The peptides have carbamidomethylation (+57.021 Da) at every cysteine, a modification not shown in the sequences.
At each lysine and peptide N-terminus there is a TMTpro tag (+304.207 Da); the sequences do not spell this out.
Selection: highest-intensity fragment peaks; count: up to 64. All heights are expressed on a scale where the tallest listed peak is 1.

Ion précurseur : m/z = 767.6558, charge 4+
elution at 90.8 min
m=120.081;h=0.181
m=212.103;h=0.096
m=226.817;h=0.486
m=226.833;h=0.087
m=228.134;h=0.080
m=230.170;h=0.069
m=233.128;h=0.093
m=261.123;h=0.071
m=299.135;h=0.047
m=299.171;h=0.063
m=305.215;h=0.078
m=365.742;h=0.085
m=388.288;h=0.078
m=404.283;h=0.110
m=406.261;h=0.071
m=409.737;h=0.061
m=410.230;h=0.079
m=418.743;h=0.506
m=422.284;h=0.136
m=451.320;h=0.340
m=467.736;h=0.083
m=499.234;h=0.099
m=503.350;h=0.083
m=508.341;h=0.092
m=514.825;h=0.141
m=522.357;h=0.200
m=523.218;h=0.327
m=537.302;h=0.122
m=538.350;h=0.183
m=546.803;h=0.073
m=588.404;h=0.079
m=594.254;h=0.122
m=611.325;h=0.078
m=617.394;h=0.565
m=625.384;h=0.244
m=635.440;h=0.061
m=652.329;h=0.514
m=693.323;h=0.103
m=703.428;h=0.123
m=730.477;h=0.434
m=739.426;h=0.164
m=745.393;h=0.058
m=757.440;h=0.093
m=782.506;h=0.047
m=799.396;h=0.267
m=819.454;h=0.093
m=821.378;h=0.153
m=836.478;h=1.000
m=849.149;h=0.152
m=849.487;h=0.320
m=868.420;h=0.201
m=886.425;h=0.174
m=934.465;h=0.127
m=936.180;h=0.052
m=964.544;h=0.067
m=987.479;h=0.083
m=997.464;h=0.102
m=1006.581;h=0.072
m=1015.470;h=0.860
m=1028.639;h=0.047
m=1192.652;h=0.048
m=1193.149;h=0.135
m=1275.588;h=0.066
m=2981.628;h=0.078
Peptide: TMDFSEPYFDAVQLIAVPNSSK, 99%
Mods: only the fixed ones
Molecular formula: C127[13C]14H217N27[15N]4O42S
Precursor error: +2.3 ppm
Matched intensity: 59%
Source protein: Glutamine transport system substrate-binding protein (glnH, Q6MPM3)
Organism: Bdellovibrio bacteriovorus
Neutral mass: 3066.594 Da
Residues the ladder does not order: P7-Y8, F9-I15, A16-V17
Marked peaks:
m=120.081;h=0.181 immonium F
m=212.103;h=0.096 PN internal
m=226.817;h=0.486 ?
m=226.833;h=0.087 ?
m=228.134;h=0.080 VQ internal
m=230.170;h=0.069 ?
m=233.128;h=0.093 PY-28 internal
m=261.123;h=0.071 PY internal
m=299.135;h=0.047 PNS internal
m=299.171;h=0.063 AVQ internal
m=305.215;h=0.078 cleaved tag
m=365.742;h=0.085 ?
m=388.288;h=0.078 ?
m=404.283;h=0.110 ?
m=406.261;h=0.071 b1
m=409.737;h=0.061 y5-18^2
m=410.230;h=0.079 y5-17^2
m=418.743;h=0.506 y5^2
m=422.284;h=0.136 ?
m=451.320;h=0.340 y1
m=467.736;h=0.083 ?
m=499.234;h=0.099 ?
m=503.350;h=0.083 ?
m=508.341;h=0.092 ?
m=514.825;h=0.141 ?
m=522.357;h=0.200 ?
m=523.218;h=0.327 PYFD internal
m=537.302;h=0.122 b2
m=538.350;h=0.183 y2
m=546.803;h=0.073 ?
m=588.404;h=0.079 ?
m=594.254;h=0.122 PYFDA internal
m=611.325;h=0.078 ?
m=617.394;h=0.565 ?
m=625.384;h=0.244 y3
m=635.440;h=0.061 ?
m=652.329;h=0.514 b3
m=693.323;h=0.103 PYFDAV internal
m=703.428;h=0.123 ?
m=730.477;h=0.434 ?
m=739.426;h=0.164 y4
m=745.393;h=0.058 ?
m=757.440;h=0.093 ?
m=782.506;h=0.047 ?
m=799.396;h=0.267 b4
m=819.454;h=0.093 y5-17
m=821.378;h=0.153 ?
m=836.478;h=1.000 y5
m=849.149;h=0.152 ?
m=849.487;h=0.320 ?
m=868.420;h=0.201 b5-18
m=886.425;h=0.174 b5
m=934.465;h=0.127 ?
m=936.180;h=0.052 ?
m=964.544;h=0.067 ?
m=987.479;h=0.083 a6
m=997.464;h=0.102 b6-18
m=1006.581;h=0.072 y7
m=1015.470;h=0.860 b6
m=1028.639;h=0.047 ?
m=1192.652;h=0.048 ?
m=1193.149;h=0.135 ?
m=1275.588;h=0.066 b8
m=2981.628;h=0.078 ?

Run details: The origin of the sample is Bdellovibrio bacteriovorus HD100. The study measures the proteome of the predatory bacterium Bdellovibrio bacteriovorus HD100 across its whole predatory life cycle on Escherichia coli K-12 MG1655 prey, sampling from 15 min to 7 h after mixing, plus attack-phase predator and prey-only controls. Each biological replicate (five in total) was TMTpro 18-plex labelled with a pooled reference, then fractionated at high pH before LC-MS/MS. Sample conditions: strain: HD100 and K-12 MG1655; material: cell pellet; genotype: wild type; medium: Ca/HEPES buffer. For digestion, trypsin was used. What were the spectra measured on? Orbitrap Fusion Lumos.